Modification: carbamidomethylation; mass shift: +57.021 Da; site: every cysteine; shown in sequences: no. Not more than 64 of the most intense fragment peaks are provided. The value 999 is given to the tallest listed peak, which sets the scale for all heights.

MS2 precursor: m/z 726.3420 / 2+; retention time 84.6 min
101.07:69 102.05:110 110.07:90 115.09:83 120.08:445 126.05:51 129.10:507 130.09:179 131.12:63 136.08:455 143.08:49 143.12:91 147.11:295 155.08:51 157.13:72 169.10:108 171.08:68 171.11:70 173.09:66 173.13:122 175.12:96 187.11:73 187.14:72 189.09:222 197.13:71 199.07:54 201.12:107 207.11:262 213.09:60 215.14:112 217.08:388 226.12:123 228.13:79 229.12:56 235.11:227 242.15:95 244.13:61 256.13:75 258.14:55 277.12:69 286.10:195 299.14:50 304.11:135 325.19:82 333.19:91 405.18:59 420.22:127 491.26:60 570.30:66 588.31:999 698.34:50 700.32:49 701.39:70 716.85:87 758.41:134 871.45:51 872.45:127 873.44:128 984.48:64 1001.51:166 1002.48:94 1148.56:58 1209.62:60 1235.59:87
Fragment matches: imm E = 102.05, imm F = 120.08, y1-H2O = 129.10, y1-NH3 = 130.09, internal GI-CO = 143.12, y1 = 147.11, internal PA = 169.10, internal GI = 171.11, a2 = 189.09, b2-H2O = 199.07, internal SF-CO = 207.11, b2 = 217.08, internal SF = 235.11, internal PAS = 256.13, internal FE = 277.12, b3-H2O = 286.10, b3 = 304.11, y2 = 333.19, y3 = 420.22, y4 = 491.26, y5-H2O = 570.30, y5 = 588.31, y6 = 701.39, y7 = 758.41, y8 = 872.45, y9-NH3 = 984.48, y9 = 1001.51, y10 = 1148.56, y11 = 1235.59
Suggested sequence: SESFENGIPASWK
Estimated confidence: firm
PTMs: none
Monoisotopic mass: 1450.6729 Da
Precursor mass error: -2.3 ppm
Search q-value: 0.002
Measured neutral mass: 1450.669 Da
Order not fixed by the main ion series: S1-E2

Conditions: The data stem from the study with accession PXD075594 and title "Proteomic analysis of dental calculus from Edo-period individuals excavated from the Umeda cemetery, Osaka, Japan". Sample conditions: organism: Homo sapiens; material: dental calculus (archaeological). The digestion used trypsin. Data were collected with HCD fragmentation on Q Exactive Plus.